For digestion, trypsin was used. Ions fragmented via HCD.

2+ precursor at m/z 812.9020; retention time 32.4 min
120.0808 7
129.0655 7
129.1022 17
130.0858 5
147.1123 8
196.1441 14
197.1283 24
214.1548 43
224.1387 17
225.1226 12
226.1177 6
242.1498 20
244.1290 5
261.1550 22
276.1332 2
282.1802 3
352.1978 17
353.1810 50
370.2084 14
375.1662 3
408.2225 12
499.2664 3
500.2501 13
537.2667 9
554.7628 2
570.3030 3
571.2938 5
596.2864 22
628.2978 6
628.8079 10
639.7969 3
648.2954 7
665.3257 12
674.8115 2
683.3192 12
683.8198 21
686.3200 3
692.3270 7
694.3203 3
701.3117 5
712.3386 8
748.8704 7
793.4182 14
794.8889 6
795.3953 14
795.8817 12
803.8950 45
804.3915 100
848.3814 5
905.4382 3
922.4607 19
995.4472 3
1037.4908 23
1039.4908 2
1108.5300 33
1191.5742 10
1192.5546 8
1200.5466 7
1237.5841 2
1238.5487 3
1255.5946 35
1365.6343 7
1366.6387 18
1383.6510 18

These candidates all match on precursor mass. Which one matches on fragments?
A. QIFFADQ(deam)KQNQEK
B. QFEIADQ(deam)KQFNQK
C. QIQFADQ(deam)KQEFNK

(C)

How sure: high, 99%
Annotated peaks: [(147.1123, "y1"), (261.1550, "y2"), (408.2225, "y3"), (537.2667, "y4"), (665.3257, "y5"), (793.4182, "y6"), (922.4607, "y7"), (1037.4908, "y8"), (1108.5300, "y9"), (554.7628, "y9++"), (1255.5946, "y10"), (628.2978, "y10++"), (1383.6510, "y11"), (692.3270, "y11++"), (748.8704, "y12++"), (242.1498, "b2"), (370.2084, "b3"), (129.1022, "y1-H2O"), (130.0858, "y1-NH3"), (244.1290, "y2-NH3"), (648.2954, "y5-NH3"), (905.4382, "y7-NH3"), (1237.5841, "y10-H2O"), (1365.6343, "y11-H2O"), (1366.6387, "y11-NH3"), (683.3192, "y11-H2O++"), (683.8198, "y11-NH3++"), (224.1387, "b2-H2O"), (225.1226, "b2-NH3"), (352.1978, "b3-H2O"), (353.1810, "b3-NH3"), (499.2664, "b4-H2O"), (500.2501, "b4-NH3"), (570.3030, "b5-H2O"), (571.2938, "b5-NH3"), (686.3200, "b6-NH3"), (1200.5466, "b10-NH3"), (214.1548, "a2"), (803.8950, "prec-H2O++"), (804.3915, "prec-NH3++"), (276.1332, "internal QF"), (120.0808, "Imm-F")]